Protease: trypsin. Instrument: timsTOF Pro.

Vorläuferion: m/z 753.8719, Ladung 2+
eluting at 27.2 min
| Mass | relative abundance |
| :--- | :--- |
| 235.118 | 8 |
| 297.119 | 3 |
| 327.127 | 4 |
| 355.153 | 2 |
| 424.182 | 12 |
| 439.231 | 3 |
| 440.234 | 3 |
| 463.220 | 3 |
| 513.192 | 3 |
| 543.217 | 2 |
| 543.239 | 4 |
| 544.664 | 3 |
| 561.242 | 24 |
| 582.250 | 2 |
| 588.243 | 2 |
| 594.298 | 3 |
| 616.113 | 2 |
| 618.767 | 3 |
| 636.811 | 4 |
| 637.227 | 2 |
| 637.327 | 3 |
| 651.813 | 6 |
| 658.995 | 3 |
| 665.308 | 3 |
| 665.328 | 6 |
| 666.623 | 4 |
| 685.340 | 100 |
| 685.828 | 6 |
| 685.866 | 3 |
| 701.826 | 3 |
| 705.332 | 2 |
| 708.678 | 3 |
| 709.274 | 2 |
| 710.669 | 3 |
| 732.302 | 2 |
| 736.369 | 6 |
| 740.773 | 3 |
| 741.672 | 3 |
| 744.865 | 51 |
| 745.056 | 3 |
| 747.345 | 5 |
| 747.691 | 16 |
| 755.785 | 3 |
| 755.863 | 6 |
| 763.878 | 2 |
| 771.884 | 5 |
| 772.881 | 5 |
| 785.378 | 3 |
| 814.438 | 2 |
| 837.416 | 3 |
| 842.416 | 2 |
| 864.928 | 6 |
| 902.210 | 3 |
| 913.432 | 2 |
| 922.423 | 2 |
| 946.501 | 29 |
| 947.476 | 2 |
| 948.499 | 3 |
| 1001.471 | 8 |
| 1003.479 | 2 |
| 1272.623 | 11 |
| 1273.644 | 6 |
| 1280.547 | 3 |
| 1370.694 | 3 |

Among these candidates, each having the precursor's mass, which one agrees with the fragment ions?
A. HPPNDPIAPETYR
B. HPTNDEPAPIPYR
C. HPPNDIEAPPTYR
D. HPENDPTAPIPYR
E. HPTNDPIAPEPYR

The answer is A. b and y ions matched: 10 for A, 4 for B, 7 for C, 4 for D and 4 for E.

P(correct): 99%
Fragment assignments: 235.12: b(2) | 327.13: int(PND) | 424.18: int(PPND) | 439.23: y(3) | 561.24: b(5) | 636.81: y(11)++ | 665.33: y(5) | 685.34: y(12)++ | 736.37: y(6) | 744.87: precursor-H2O++ | 842.42: b(8) | 946.50: y(8) | 1272.62: y(11)